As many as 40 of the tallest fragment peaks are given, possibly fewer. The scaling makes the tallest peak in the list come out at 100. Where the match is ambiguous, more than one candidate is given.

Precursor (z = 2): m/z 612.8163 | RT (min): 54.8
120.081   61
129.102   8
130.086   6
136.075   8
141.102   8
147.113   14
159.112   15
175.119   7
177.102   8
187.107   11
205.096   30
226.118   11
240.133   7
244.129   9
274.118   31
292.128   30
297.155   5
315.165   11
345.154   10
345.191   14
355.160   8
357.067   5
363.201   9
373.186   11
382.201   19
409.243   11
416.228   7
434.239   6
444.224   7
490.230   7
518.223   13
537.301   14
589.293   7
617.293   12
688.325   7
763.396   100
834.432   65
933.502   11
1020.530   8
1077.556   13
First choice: FGSVAPEGAYVK
Reliability: very strong
Close rivals: nothing close
Modified residues: none
Calculated monoisotopic mass: 1223.6186 Da
Error: -0.5 ppm
Bonds covered: 8 of 11
Organism: Marchantia polymorpha
Precursor neutral mass: 1223.618 Da
Order not fixed by the main ion series: P6-E7, G8-A9, Y10-V11
Peak identities: {"763.396": "y7", "834.432": "y8", "120.081": "immonium F", "274.118": "b3-H2O", "292.128": "b3", "205.096": "b2", "382.201": "y7(2+)", "159.112": "SV-CO internal", "147.113": "y1", "537.301": "y5", "518.223": "PEGAY internal", "1077.556": "y11", "617.293": "PEGAYV internal", "187.107": "SV internal", "373.186": "b4-H2O", "315.165": "GSVA internal", "933.502": "y9", "226.118": "GSV-H2O internal", "409.243": "y3", "244.129": "GSV internal", "1020.530": "y10", "129.102": "y1-H2O", "136.075": "immonium Y", "177.102": "a2", "355.160": "APEG internal", "444.224": "b5-H2O", "688.325": "b7", "130.086": "y1-NH3"}

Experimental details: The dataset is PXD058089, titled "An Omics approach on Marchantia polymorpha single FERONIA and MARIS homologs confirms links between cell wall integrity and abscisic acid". The sample derives from Marchantia polymorpha. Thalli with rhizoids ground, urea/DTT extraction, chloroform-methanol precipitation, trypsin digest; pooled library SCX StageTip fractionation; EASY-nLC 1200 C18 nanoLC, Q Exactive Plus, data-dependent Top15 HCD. Experimental condition: run type: fraction series; material: thallus with rhizoids; pooled conditions: Tak-1, Tak-2, Mpfer-1, Mpmri-1; extract: strong cation exchange fractionation; fraction: SCX fraction 6. Proteins were proteolysed with trypsin. Instrument used: Q Exactive Plus. Fragmentation used: HCD.